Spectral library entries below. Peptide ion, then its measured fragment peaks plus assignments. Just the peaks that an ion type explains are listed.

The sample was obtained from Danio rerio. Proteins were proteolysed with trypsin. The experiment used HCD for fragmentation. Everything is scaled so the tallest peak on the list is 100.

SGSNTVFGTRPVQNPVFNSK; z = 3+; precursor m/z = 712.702
169.134	9.48% internal PV-CO
184.072	3.45% internal SN-H2O
197.129	4.89% internal PV
198.088	6.03% internal NT-H2O
202.083	13.54% internal SN
214.083	7.83% b3-H2O+
216.098	8.76% internal NT
216.135	8.46% y2-H2O+
232.093	10.97% b3+
234.145	26.39% y2+
262.119	5.77% internal FN
285.120	7.85% internal SNT-H2O
303.131	5.83% internal SNT
328.126	7.64% b4-H2O+
331.162	10.03% y3-NH3+
346.136	6.70% b4+
346.194	2.94% y6++
348.189	26.83% y3+
349.152	3.99% internal FNS
429.174	20.01% b5-H2O+
430.158	5.17% b5-NH3+
447.184	12.07% b5+
458.240	3.58% y8-H2O++
462.246	5.63% internal FGTR
477.247	3.29% y4-H2O+
478.230	5.90% y4-NH3+
495.257	32.10% y4+
528.243	12.54% b6-H2O+
529.227	4.83% b6-NH3+
546.248	3.44% b6+
643.356	4.35% y11++
674.354	4.14% y6-NH3+
691.379	24.52% y6+
693.879	7.01% y12++
722.391	46.00% y13++
786.920	5.73% y14-H2O++
787.416	16.22% y7-H2O+
795.925	100.00% y14++
805.424	6.61% y7+
836.952	5.49% y15-NH3++
845.459	30.96% y15++
895.984	14.03% y16++
896.485	20.37% y16++ isotope
933.484	3.20% y8+
944.493	5.04% y17-NH3++
953.005	5.31% y17++
953.509	7.45% y17++ isotope
1129.603	7.64% y10+
1426.749	2.97% y13-NH3+
Reliability: 99%

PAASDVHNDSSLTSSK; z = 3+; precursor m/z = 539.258
159.077	5.87% internal AS
169.098	87.84% b2+
216.135	13.26% y2-H2O+
230.115	7.05% internal AAS
234.145	49.93% y2+
237.135	23.83% internal VH
240.135	28.52% b3+
256.094	8.65% internal ASD-H2O
274.105	23.91% internal ASD
302.136	7.06% internal SDV
321.178	45.26% y3+
327.168	10.15% b4+
339.664	7.92% b7++
345.142	21.04% internal AASD
367.137	10.18% internal HND
396.686	6.71% b8++
422.226	34.06% y4+
424.185	6.66% b5-H2O+
442.194	39.67% b5+
454.199	13.44% b9++
529.250	13.72% y10-H2O++
529.745	11.46% y10-NH3++
532.227	21.18% b11-H2O++
535.309	10.53% y5+
541.230	7.78% b11++
578.787	5.95% y11-H2O++
587.788	26.73% y11++
622.343	14.82% y6+
645.304	17.33% y12++
680.310	7.60% y13-NH3++
688.818	26.34% y13++
709.377	36.52% y7+
715.333	19.75% y14-H2O++
724.336	51.95% y14++
750.853	9.49% y15-H2O++
751.350	20.34% y15-NH3++
759.856	62.26% y15++
824.403	39.16% y8+
920.435	9.13% y9-H2O+
938.446	100.00% y9+
1075.504	51.42% y10+
1081.454	8.95% b11+
Reliability: 99%

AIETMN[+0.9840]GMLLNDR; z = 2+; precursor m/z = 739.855
157.134	89.21% a2+
173.056	8.28% internal N[+0.9840]G
175.119	22.78% y1+
185.129	46.48% b2+
203.103	5.15% internal ET-CO
205.101	5.73% internal TM-CO
213.088	13.68% internal ET-H2O
215.140	3.13% internal IE-CO
231.098	7.01% internal ET
233.096	2.76% internal TM
243.135	3.75% internal IE
290.147	4.72% y2+
304.097	4.00% internal MN[+0.9840]G
314.172	11.57% b3+
326.172	2.51% internal IET-H2O
344.183	2.14% internal IET
387.163	2.93% y3-NH3+
397.209	9.74% b4-H2O+
404.190	11.48% y3+
415.219	8.08% b4+
417.180	2.45% internal N[+0.9840]GML
500.249	1.99% y4-NH3+
517.274	16.35% y4+
630.358	16.54% y5+
761.398	11.66% y6+
818.421	54.25% y7+
915.437	4.38% y8-H2O+
916.424	8.84% y8-NH3+
933.448	100.00% y8+
1047.468	2.19% y9-NH3+
1064.489	42.82% y9+
1147.523	3.39% y10-H2O+
1165.537	38.89% y10+
1276.570	10.67% y11-H2O+
1294.580	26.37% y11+
Reliability: 99%